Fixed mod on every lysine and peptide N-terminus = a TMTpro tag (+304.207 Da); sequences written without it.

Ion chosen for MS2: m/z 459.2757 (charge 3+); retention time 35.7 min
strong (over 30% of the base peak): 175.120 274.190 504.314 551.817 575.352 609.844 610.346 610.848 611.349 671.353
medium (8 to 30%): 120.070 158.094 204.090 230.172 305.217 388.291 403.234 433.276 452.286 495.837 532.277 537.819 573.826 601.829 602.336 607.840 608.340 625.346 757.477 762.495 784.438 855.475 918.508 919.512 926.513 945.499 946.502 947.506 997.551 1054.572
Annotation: y(1)+ (175.120), y(2)+ (274.190), b(3)+ (504.314), b(8)++ (551.817), b(4)+ (575.352), y(5)-NH3+ (671.353), y(8)-NH3+ (926.513), y(7)-NH3+ (855.475), b(2)+ (433.276), y(4)+ (532.277), y(6)-NH3+ (784.438), whole tag (305.217), y(9)-NH3+ (997.551), y(1)-NH3+ (158.094), y(3)+ (403.234)
Peptide candidates:
- GAAAIREEVR: secure
Modified residues: only the fixed ones; Elemental formula: C52[13C]7H103N17[15N]2O18; Precursor mass error: +10.8 ppm; Intensity explained: 47%; Bond coverage: 7 of 9; Source protein: E3 ubiquitin-protein ligase UBR4 (Ubr4, A2AN08); Protein positions: 3914-3923; Measured neutral mass: 1374.805 Da

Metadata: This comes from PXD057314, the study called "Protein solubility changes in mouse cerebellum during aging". The sample was taken from Mus musculus. Tissue fractions separated on short gels, in-gel trypsin digestion, TMT 18-plex labelling, pooling, basic pH RP offline fractionation, then nano C18 RP LC-MS/MS (90 min) on Orbitrap Exploris 480 in data-dependent HCD mode. Sample conditions: run type: fraction series; material: cerebellum; fraction: 42. Protease: trypsin. Instrument used: Orbitrap Exploris 480. Fragmentation used: HCD.